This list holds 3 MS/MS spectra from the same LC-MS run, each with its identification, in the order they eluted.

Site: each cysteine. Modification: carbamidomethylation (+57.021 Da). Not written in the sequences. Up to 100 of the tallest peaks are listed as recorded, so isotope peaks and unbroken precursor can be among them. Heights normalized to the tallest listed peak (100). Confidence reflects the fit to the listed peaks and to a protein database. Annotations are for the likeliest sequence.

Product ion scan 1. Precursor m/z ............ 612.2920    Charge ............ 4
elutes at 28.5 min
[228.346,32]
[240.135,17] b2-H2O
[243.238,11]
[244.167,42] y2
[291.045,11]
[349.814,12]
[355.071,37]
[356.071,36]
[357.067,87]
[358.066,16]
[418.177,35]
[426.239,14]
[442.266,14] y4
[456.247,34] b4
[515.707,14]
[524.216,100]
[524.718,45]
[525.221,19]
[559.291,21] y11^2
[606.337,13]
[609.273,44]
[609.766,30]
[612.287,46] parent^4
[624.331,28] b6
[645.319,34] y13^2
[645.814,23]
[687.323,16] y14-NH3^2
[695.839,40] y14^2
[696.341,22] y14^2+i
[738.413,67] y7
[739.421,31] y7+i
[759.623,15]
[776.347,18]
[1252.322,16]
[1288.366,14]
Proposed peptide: KEPTPATNGCTGDANGHPQAPTPK (0.90)
Elemental formula: C101H160N32O37S

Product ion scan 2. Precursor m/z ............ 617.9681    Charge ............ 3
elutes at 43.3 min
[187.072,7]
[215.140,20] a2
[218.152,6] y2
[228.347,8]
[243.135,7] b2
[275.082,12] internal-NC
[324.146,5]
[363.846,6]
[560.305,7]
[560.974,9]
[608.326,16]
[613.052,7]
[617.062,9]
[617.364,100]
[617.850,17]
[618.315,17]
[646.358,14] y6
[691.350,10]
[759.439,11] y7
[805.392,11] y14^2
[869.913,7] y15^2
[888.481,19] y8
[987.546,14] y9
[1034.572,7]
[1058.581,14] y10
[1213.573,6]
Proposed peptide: IENCNYAVELGKNEAK (0.99)
Elemental formula: C78H126N22O28S

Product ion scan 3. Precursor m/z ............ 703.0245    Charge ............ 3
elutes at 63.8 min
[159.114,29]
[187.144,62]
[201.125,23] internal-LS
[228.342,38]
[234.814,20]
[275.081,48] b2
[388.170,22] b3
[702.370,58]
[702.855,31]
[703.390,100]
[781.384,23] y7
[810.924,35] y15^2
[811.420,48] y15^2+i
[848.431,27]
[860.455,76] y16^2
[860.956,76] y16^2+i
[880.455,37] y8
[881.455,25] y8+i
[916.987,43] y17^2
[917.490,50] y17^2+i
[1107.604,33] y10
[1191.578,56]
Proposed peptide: NCLVNDQGVVKVSDFGLSR (0.90)
Elemental formula: C89H147N27O30S

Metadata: Species sampled: Mus musculus. Platelet lysate proteins reduced, alkylated, trypsin digested, desalted on R3-C18 SPE, glycopeptides enriched by ZIC-HILIC-C8 SPE; nanoLC C18 75 min gradient, Orbitrap Exploris 480 positive mode DDA top10 HCD. Conditions of this sample: material: platelet lysate; extract: HILIC glycopeptide enrichment of tryptic peptides. For digestion, trypsin was used. Spectra from Orbitrap Exploris 480, fragmentation method HCD.